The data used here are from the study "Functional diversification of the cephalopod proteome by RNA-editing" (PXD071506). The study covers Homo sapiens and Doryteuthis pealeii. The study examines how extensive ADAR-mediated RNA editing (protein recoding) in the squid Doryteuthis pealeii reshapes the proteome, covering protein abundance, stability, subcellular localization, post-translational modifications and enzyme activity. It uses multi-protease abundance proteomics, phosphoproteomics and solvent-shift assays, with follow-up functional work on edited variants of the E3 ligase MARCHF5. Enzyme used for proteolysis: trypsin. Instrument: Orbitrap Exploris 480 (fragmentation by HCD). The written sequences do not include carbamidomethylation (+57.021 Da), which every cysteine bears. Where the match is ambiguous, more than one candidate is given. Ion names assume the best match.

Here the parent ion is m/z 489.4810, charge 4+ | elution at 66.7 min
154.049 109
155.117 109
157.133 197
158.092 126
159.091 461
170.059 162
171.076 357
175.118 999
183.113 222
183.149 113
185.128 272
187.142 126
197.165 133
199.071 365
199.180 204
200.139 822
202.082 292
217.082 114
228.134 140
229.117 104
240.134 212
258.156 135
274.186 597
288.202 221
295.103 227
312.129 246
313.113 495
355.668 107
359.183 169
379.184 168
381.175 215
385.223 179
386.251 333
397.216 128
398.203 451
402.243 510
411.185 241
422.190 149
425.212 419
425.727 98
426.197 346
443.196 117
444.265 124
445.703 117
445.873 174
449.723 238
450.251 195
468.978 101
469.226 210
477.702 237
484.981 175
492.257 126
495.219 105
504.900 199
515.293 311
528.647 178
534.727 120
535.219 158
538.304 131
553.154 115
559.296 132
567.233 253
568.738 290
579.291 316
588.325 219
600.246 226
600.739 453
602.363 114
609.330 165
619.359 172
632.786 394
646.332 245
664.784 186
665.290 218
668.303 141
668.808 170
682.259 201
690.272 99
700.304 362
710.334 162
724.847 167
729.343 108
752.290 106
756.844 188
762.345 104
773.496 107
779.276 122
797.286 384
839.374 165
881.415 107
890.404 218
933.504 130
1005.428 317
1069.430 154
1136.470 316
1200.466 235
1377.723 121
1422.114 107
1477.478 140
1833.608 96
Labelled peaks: 175.12 is y(1) +R | 450.25 is y(3) +KM(+15.99) | 579.29 is y(4) +E | 710.33 is y(5) +M | 355.67 is y(5)²⁺ | 839.37 is y(6) +E | 477.70 is y(7)²⁺ +D | 1069.43 is y(8) +N(+0.98) | 535.22 is y(8)²⁺ | 1200.47 is y(9) +M | 600.74 is y(9)²⁺ | 664.78 is y(10)²⁺ +K | 700.30 is y(11)²⁺ +A | 756.84 is y(12)²⁺ +L | 504.90 is y(12)³⁺ | 158.09 is y(1)-NH3 | 258.16 is y(2)-CH4SO | 386.25 is y(3)-CH4SO | 515.29 is y(4)-CH4SO | 646.33 is y(5)-CH4SO | 411.19 is y(6)-H2O²⁺ | 890.40 is y(7)-CH4SO | 445.70 is y(7)-CH4SO²⁺ | 1005.43 is y(8)-CH4SO | 1136.47 is y(9)-CH4SO | 568.74 is y(9)-CH4SO²⁺ | 632.79 is y(10)-CH4SO²⁺ | 668.30 is y(11)-CH4SO²⁺ | 724.85 is y(12)-CH4SO²⁺ | 199.07 is b(2)-NH3 | 312.13 is b(3)-H2O | 313.11 is b(3)-NH3 | 425.21 is b(4)-H2O | 426.20 is b(4)-NH3 | 538.30 is b(5)-H2O | 609.33 is b(6)-H2O | 492.26 is b(9)-H2O²⁺ | 484.98 is parent-H2O⁴⁺ | 444.27 is LAKM internal | 665.29 is y(10)²⁺ 13C | 668.81 is y(11)-CH4SO²⁺ 13C
Proposed peptide: QSNILAKMN(+0.98)DEMEKM(+15.99)R, 0.99
Mods: deamidation on N9 and oxidation on M15
Bonds covered: 11 of 15
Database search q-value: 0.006
Observed mass: 1953.895 Da
Stretches of unproven order: Q1-I4, K14-M15